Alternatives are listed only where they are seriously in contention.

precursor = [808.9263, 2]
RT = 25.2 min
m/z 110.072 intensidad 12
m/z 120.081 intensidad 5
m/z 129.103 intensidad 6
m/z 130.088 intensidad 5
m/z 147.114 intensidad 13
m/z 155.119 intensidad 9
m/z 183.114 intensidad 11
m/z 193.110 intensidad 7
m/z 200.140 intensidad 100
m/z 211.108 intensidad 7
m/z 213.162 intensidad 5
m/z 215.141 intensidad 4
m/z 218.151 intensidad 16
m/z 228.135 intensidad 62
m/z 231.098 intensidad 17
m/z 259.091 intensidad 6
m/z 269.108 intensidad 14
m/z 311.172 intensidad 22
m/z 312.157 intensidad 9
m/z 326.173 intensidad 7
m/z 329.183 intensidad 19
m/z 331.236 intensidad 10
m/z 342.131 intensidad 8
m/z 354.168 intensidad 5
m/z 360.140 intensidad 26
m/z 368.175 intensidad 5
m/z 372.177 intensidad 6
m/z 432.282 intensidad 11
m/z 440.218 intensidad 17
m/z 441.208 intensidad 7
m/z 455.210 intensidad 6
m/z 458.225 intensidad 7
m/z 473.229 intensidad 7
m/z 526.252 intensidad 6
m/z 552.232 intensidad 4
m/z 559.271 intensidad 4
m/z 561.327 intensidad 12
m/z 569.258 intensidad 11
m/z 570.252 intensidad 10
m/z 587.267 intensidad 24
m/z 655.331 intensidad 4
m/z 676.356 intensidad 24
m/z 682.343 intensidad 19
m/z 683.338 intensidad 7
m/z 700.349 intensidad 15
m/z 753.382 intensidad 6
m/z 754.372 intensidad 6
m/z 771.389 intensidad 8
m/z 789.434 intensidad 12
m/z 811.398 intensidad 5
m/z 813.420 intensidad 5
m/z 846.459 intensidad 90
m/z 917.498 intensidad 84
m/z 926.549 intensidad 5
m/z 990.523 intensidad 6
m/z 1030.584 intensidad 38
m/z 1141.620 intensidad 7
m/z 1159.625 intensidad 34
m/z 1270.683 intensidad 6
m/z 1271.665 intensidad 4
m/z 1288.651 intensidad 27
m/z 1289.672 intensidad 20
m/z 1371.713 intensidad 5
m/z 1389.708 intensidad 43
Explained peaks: 147.114 (y1 +K), 218.151 (y2 +A), 331.236 (y3 +I), 432.282 (y4 +T), 561.327 (y5 +E), 676.356 (y6 +D), 789.434 (y7 +L), 846.459 (y8 +G), 917.498 (y9 +A), 1030.584 (y10 +L), 1159.625 (y11 +E), 1288.651 (y12 +E), 1389.708 (y13 +T), 228.135 (b2 +NL), 329.183 (b3 +T), 458.225 (b4 +E), 587.267 (b5 +E), 700.349 (b6 +L), 771.389 (b7 +A), 129.103 (y1-18), 130.088 (y1-17), 1141.620 (y11-18), 1371.713 (y13-18), 211.108 (b2-17), 311.172 (b3-18), 312.157 (b3-17), 440.218 (b4-18), 569.258 (b5-18), 682.343 (b6-18), 753.382 (b7-18), 754.372 (b7-17), 200.140 (a2), 559.271 (a5), 215.141 (internal LT), 231.098 (internal TE), 342.131 (internal TEE-18), 354.168 (internal EEL-18), 360.140 (internal TEE), 372.177 (internal EEL), 473.229 (internal LTEE)
Match: NLTEELAGLDETIAK, 99%
Modified residues: none
Elemental formula: C69H117N17O27
Intensity explained: 83%
Bond coverage: 13 of 14
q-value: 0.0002
Protein match: Myosin-3 (Myh3, P13541)
Location: 978-992
Organism: Mus musculus

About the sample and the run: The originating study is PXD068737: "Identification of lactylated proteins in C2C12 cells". Sample: Mus musculus. The sample: strain: C2C12; material: cells; treatment: lactate; dose: 50 mM; extract: anti-lactyl-lysine immunoprecipitation. The proteins underwent trypsin digestion. The measurements used Orbitrap Exploris 480 as the mass spectrometer and HCD for fragmentation.